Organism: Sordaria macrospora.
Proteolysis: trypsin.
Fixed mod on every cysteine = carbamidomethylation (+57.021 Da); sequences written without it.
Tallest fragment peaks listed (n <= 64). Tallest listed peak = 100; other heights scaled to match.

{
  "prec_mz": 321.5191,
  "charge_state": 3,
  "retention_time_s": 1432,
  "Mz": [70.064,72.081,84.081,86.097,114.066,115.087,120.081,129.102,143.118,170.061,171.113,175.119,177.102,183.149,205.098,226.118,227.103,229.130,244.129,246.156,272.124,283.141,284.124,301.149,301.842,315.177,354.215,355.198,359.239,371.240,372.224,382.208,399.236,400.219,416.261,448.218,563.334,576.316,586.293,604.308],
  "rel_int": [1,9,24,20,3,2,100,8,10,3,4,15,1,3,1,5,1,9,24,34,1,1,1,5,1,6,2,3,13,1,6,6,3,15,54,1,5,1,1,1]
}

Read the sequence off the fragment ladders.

The precursor at m/z 321.5191 with charge 3+ has a neutral mass of 961.535 Da.

The y series is read from the C-terminus and starts from water plus a proton (19.018):
y1 175.119: +156.101 = R
y2 246.156: +71.037 = A
y3 359.239: +113.083 = L/I
y4 416.261: +57.022 = G
y5 563.334: +147.073 = F
From the last y ion to the intact peptide (MH+): 399.21 = an unresolved gap

b series read N-terminus first; origin at a proton (1.007):
b2 244.129: +243.122 = maybe D + K, or R + S; order not shown
b3 301.149: +57.020 = G
b4 400.219: +99.070 = V
b6 604.308: +204.089 = maybe F + G; order not shown
Taking water and the last b ion from MH+ leaves 340.22 = an unresolved gap

Sequence with mass gaps: [243.122 Da]GVFGLAR. L stands for leucine or isoleucine, which have the same mass.

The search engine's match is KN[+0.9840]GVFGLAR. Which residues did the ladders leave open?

- KN[+0.9840]: calculated 243.122, observed 243.122
Peptide mass: 961.535 Da (calculated).

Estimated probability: 99%
Ions assigned: 175.119 [y1+], 246.156 [y2+], 359.239 [y3+], 416.261 [y4+], 563.334 [y5+], 244.129 [b2+], 301.149 [b3+], 400.219 [b4+], 604.308 [b6+], 229.130 [y2-NH3+], 399.236 [y4-NH3+], 226.118 [b2-H2O+], 227.103 [b2-NH3+], 283.141 [b3-H2O+], 284.124 [b3-NH3+], 382.208 [b4-H2O+], 586.293 [b6-H2O+], 372.224 [a4+], 576.316 [a6+], 143.118 [GL-CO internal], 171.113 [GL internal], 177.102 [FG-CO internal], 205.098 [FG internal], 272.124 [N[+0.9840]GV internal], 72.081 [imm(V)], 84.081 [imm(K-NH3)], 86.097 [imm(L/I)], 120.081 [imm(F)]